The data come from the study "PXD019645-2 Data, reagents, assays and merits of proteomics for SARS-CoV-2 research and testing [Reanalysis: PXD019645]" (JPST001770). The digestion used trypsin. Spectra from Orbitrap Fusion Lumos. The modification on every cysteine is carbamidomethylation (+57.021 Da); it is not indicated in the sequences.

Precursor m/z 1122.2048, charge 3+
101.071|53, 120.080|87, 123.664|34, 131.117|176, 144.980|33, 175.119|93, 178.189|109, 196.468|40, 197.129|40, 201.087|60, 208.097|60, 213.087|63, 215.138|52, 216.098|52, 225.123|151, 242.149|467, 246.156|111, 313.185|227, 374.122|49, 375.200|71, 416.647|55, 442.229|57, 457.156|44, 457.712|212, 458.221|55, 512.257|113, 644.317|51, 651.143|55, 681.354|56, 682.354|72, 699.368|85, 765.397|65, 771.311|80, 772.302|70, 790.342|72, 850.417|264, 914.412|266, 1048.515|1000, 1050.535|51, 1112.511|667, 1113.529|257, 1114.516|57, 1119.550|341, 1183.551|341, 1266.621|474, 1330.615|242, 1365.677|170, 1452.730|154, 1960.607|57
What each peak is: y1 175.119 | y2 246.156 | y3 375.200 | y4 512.257 | y8 914.412 | y8²⁺ 457.712 | y10 1112.511 | y11 1183.551 | y12 1330.615 | b2 242.149 | b3 313.185 | b4 442.229 | b7 699.368 | y8-CH4SO 850.417 | y10-CH4SO 1048.515 | y11-CH4SO 1119.550 | y12-CH4SO 1266.621 | b2-NH3 225.123 | b7-H2O 681.354 | internal-TI-H2O 197.129 | internal-AE 201.087 | internal-TI 215.138 | internal-SQ 216.098 | imm. Q 101.071 | imm. F 120.080
Peptide matches:
- LQAETGVTISQVDEETFSVFAPTPSAM[Oxidation]HEAR [good]
PTMs: oxidation on M27 | Mass error: -0.1 ppm | Backbone bonds with an ion: 12 of 30 | Order not fixed by the main ion series: L1-Q2, T5-V7, T8-V19, P22-T23, P24-M27